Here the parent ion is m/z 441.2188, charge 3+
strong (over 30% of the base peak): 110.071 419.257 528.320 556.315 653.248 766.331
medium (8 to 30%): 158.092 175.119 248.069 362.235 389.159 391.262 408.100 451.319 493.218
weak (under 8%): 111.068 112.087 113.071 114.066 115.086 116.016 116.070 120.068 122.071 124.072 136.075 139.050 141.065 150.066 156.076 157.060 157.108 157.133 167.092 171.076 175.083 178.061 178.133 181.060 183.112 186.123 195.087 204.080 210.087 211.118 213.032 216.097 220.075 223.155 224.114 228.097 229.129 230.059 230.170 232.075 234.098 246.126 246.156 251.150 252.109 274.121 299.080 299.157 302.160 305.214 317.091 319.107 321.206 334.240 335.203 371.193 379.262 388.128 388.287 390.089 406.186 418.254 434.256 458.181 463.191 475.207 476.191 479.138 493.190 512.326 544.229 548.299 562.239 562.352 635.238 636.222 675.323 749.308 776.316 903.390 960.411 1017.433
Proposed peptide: [TMTpro]-GGHLC[Carbamidomethyl]SC[Carbamidomethyl]AR, high, 99%
Mods: a TMTpro tag on the N-terminus, carbamidomethylation on C5 and carbamidomethylation on C7 | Error: -0.4 ppm | Intensity explained: 82% | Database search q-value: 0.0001 | Source protein: Prolow-density lipoprotein receptor-related protein 1 (Lrp1, Q91ZX7) | Organism: Mus musculus | Precursor neutral mass: 1320.635 Da
Ions assigned:
ion	m/z
y1	175.119
y2	246.156
y3	406.186
y4	493.218
y5	653.248
y6	766.331
y7	903.390
y8	960.411
b1	362.235
b2	419.257
b3	556.315
b4++	335.203
y1-H2O	157.108
y1-NH3	158.092
y2-NH3	229.129
y3-NH3	389.159
y4-H2O	475.207
y4-NH3	476.191
y5-H2O	635.238
y5-NH3	636.222
y6-NH3	749.308
a1	334.240
a2	391.262
a3	528.320
GH-CO internal	167.092
GH internal	195.087
C[Carbamidomethyl]A-CO internal	204.080
C[Carbamidomethyl]S-CO internal	220.075
HL-CO internal	223.155
C[Carbamidomethyl]S-H2O internal	230.059
C[Carbamidomethyl]A internal	232.075
LC[Carbamidomethyl]-CO internal	246.126
C[Carbamidomethyl]S internal	248.069
HL internal	251.150
LC[Carbamidomethyl] internal	274.121
SC[Carbamidomethyl]A internal	319.107
C[Carbamidomethyl]SC[Carbamidomethyl]-H2O internal	390.089
C[Carbamidomethyl]SC[Carbamidomethyl] internal	408.100
C[Carbamidomethyl]SC[Carbamidomethyl]A internal	479.138
imm. H	110.071
imm. R-NH3	112.087
intact tag	305.214

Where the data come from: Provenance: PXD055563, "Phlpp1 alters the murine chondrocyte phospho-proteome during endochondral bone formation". This sample is of Mus musculus origin. Experimental condition: material: chondrocytes; extract: total protein (unenriched); fraction: 11. Digestion enzyme: trypsin. Instrument of acquisition: Orbitrap Fusion Lumos.